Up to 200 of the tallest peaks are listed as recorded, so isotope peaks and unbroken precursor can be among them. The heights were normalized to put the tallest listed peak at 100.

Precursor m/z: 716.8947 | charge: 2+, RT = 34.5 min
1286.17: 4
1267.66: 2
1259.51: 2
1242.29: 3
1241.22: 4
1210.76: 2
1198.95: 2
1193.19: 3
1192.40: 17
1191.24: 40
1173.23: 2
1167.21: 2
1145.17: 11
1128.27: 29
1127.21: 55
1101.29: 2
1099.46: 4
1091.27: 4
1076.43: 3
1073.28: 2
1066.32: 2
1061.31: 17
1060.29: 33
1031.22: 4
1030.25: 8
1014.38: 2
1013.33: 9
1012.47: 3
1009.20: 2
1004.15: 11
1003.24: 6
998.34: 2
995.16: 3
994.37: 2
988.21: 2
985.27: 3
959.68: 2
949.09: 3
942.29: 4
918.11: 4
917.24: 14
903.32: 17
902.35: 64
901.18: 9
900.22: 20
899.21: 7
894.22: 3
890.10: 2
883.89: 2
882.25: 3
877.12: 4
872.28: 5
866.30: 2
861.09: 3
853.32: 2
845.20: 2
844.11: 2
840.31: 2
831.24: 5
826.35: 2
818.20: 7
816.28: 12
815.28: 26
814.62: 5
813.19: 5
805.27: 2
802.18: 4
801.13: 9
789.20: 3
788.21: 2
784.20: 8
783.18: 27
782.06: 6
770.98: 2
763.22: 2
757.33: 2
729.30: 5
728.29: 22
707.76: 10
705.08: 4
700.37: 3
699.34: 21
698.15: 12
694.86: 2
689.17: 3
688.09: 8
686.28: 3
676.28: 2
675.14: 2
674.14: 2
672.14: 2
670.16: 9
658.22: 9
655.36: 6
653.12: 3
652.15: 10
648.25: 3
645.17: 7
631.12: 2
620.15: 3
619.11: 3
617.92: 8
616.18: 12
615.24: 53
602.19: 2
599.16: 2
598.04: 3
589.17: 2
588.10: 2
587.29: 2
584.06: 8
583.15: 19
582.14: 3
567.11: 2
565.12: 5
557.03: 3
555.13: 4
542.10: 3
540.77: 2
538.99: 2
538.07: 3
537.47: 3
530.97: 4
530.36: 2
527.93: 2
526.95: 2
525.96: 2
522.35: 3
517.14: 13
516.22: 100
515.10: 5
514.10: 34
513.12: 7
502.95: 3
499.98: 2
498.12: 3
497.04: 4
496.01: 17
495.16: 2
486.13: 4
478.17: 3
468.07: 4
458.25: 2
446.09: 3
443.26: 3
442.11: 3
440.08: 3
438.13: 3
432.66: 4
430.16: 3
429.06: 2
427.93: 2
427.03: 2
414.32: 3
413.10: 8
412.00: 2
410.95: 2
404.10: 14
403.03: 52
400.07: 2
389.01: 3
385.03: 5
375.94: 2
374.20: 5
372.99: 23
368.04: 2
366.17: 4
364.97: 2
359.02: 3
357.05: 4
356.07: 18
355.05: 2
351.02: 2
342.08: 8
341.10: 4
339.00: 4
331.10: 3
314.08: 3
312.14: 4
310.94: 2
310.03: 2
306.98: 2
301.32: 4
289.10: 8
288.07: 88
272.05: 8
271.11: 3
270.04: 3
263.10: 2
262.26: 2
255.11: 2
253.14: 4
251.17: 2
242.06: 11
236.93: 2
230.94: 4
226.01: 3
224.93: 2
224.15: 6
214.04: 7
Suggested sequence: QLMGTSSLVLDLR, firm, 99%
Elemental formula: C61H109N17O20S; Calculated mass: 1431.7755 Da; Error: -0.5 ppm; Intensity explained: 51%; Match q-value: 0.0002; Observed mass: 1431.775 Da; Residues the ladder does not order: Q1-L2, G4-T5, L12-R13
Ion assignments: 214.04 a2, 242.06 b2, 270.04 y2-H2O, 288.07 y2, 355.05 b3-H2O, 356.07 b3-NH3, 357.05 b3-NH3 iso1, 372.99 b3, 385.03 y3-H2O, 403.03 y3, 404.10 y3 iso1, 412.00 b4-H2O, 413.10 b4-NH3, 513.12 b5-H2O, 514.10 b5-NH3, 515.10 b5-NH3 iso1, 516.22 y4, 517.14 y4 iso1, 615.24 y5, 616.18 y5 iso1, 688.09 b7-NH3, 689.17 b7-NH3 iso1, 705.08 b7, 707.76 prec-H2O++, 728.29 y6, 729.30 y6 iso1, 801.13 b8-NH3, 802.18 b8-NH3 iso1, 815.28 y7, 816.28 y7 iso1, 818.20 b8, 900.22 b9-NH3, 901.18 b9-NH3 iso1, 902.35 y8, 903.32 y8 iso1, 917.24 b9, 918.11 b9 iso1, 1013.33 b10-NH3, 1014.38 b10-NH3 iso1, 1060.29 y10, 1061.31 y10 iso1

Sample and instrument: Sample organism: Mus musculus. Retinas lysed in 8 M urea/ammonium bicarbonate, reduced, alkylated, trypsin digested, C18 desalted; nanoLC (BioZen Peptide XB-C18) with positive ESI on LTQ Orbitrap Velos Pro, data-dependent CID MS/MS, label-free quantification. The proteins had been digested by trypsin. These spectra were measured on LTQ Orbitrap Velos. Low-resolution MS/MS; allow 0.5 m/z on fragment masses.